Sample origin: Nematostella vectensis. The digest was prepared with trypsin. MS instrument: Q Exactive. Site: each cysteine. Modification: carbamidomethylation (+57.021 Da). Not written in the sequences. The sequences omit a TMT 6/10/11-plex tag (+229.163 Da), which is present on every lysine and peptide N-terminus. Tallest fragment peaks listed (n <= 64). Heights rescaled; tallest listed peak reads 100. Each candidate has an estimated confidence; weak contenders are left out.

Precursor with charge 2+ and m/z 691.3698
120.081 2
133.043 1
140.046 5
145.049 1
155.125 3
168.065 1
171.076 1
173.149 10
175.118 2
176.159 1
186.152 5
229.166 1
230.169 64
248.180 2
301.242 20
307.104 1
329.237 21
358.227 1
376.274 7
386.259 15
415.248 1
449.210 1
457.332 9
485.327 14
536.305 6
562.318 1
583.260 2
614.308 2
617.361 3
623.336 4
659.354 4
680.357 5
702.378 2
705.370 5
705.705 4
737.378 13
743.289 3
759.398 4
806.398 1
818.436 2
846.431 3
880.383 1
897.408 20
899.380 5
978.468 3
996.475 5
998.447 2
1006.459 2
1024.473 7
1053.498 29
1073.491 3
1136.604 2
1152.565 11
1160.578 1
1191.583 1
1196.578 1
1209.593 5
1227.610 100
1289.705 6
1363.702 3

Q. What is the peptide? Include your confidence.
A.
1. VGVCGGSCK | 99%

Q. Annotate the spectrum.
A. immonium C(cam) 133.043; tag ion 230.169; a(1) 301.242; b(1) 329.237; y(1) 376.274; b(2) 386.259; y(6)²⁺ 449.210; a(3) 457.332; b(3) 485.327; y(2) 536.305; y(3) 623.336; y(4) 680.357; b(5) 702.378; y(5) 737.378; b(6) 759.398; a(7) 818.436; b(7) 846.431; y(6)-NH3 880.383; y(6) 897.408; y(7)-H2O 978.468; y(7) 996.475; b(8) 1006.459; y(8) 1053.498

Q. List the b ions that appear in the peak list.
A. b1, b2, b3, b5, b6, b7 and b8.

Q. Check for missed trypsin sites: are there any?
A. Count: 0.

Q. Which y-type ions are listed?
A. y1, y2, y3, y4, y5, y6, y7 and y8.

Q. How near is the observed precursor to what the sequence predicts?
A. Calculation gives m/z 691.3702, hence an error of -0.6 ppm.